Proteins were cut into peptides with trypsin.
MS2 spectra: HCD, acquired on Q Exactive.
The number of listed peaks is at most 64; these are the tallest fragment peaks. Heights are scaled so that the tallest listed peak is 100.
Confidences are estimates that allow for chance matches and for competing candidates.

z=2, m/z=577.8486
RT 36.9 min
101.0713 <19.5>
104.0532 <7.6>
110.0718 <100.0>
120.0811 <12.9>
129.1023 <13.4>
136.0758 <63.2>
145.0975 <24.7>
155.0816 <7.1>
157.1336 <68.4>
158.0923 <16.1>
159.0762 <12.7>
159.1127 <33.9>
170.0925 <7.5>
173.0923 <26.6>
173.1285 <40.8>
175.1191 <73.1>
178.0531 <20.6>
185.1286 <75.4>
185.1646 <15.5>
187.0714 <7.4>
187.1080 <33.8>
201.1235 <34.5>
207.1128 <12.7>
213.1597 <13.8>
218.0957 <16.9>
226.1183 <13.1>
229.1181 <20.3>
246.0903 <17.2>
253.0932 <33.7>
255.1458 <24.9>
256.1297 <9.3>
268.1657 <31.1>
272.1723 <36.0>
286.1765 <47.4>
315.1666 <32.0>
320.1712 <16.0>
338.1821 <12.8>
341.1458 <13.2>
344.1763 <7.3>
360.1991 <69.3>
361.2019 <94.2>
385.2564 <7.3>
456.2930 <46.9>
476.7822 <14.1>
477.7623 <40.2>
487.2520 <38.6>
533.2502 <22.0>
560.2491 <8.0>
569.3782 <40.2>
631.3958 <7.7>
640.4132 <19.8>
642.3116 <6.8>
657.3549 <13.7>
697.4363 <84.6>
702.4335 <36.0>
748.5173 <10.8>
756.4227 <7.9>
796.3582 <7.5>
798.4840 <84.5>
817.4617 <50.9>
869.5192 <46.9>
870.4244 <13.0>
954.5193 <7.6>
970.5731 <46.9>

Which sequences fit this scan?
#1 LATATGAIALPR (99%)

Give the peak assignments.
  145.0975 internal AT-CO
  155.0816 internal AT-H2O
  157.1336 a2
  158.0923 y1-NH3
  159.0762 internal TG
  173.0923 internal AT
  175.1191 y1
  185.1286 b2
  255.1458 y2-NH3
  268.1657 b3-H2O
  272.1723 y2
  286.1765 b3
  385.2564 y3
  456.2930 y4
  476.7822 y10-H2O++
  569.3782 y5
  640.4132 y6
  697.4363 y7
  798.4840 y8
  869.5192 y9
  970.5731 y10

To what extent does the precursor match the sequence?
Taking 577.8482 as the calculated m/z, the error equals +0.6 ppm.

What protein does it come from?
Uncharacterized protein (BOX15_Mlig007856g2, A0A267DYR8), residues 328 to 339; the same sequence is also encoded elsewhere (other genes: 2).